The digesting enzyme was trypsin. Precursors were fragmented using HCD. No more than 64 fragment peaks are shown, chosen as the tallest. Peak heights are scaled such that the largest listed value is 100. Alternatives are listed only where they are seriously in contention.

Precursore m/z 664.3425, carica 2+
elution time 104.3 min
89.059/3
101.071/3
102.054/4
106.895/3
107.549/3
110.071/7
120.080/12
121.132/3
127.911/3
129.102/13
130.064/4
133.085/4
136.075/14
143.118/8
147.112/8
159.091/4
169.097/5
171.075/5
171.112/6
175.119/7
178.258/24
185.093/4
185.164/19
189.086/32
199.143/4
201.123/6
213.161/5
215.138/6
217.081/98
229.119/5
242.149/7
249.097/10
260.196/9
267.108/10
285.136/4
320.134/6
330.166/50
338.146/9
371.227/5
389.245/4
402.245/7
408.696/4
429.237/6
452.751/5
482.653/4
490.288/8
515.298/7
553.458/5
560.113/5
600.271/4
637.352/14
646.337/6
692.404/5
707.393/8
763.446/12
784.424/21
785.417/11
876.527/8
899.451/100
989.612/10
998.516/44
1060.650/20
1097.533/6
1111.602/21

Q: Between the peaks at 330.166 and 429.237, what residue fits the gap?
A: The step is 99.071; valine (V) has residue mass 99.068 and matches it.

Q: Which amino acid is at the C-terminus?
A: K, that is, lysine.

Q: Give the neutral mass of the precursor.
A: In daltons, 1326.670, from (m/z − 1.00728) × 2.

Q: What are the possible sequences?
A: SELVN[+0.9840]FFTELK
Probability: 99%
Also possible: none in contention

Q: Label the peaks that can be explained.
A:
  102.054 E immonium
  120.080 F immonium
  129.102 y1-H2O+
  147.112 y1+
  185.164 internal-LV-CO
  189.086 a2+
  213.161 internal-LV
  217.081 b2+
  260.196 y2+
  330.166 b3+
  371.227 y3-H2O+
  389.245 y3+
  429.237 b4+
  490.288 y4+
  637.352 y5+
  784.424 y6+
  899.451 y7+
  998.516 y8+
  1111.602 y9+

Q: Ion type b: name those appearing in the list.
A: b2, b3 and b4.

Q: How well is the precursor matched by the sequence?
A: The calculated value is m/z 664.3426, and the resulting error is -0.2 ppm.

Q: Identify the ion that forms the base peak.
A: Identity of m/z 899.451: y7+ - the last 7 residues (NFFTELK), charge 1+.